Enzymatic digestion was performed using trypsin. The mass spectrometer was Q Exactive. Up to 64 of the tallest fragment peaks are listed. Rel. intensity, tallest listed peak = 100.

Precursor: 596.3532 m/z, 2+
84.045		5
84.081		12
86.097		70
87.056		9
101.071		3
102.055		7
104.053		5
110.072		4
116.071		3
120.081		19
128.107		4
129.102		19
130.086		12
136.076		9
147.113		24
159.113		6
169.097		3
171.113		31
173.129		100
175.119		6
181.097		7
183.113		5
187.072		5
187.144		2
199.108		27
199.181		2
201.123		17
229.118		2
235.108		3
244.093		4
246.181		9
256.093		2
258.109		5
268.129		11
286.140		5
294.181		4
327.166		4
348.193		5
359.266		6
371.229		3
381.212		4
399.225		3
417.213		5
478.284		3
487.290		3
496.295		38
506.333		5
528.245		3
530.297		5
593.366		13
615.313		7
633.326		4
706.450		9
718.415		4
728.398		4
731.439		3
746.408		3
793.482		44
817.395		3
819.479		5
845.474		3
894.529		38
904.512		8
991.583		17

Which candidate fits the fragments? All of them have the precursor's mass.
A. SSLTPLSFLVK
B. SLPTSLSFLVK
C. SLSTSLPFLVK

The peptide is SLPTSLSFLVK (B). Compare the matched b and y ions: 6 for A, 12 for B and 7 for C.

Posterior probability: 0.99
Fragment ions: imm(K-17) at 84.081 | imm(L/I) at 86.097 | imm(F) at 120.081 | y(1)-18 at 129.102 | y(1)-17 at 130.086 | y(1) at 147.113 | internal PT-28 at 171.113 | a(2) at 173.129 | internal PT-18 at 181.097 | b(2)-18 at 183.113 | internal PT at 199.108 | b(2) at 201.123 | internal SF at 235.108 | y(2) at 246.181 | internal PTS-18 at 268.129 | internal PTS at 286.140 | internal LSF at 348.193 | y(3) at 359.266 | a(4) at 371.229 | b(4)-18 at 381.212 | b(4) at 399.225 | y(9)-18^2 at 487.290 | y(9)^2 at 496.295 | y(4) at 506.333 | y(5) at 593.366 | internal PTSLSF at 633.326 | y(6) at 706.450 | y(7) at 793.482 | y(8) at 894.529 | y(9) at 991.583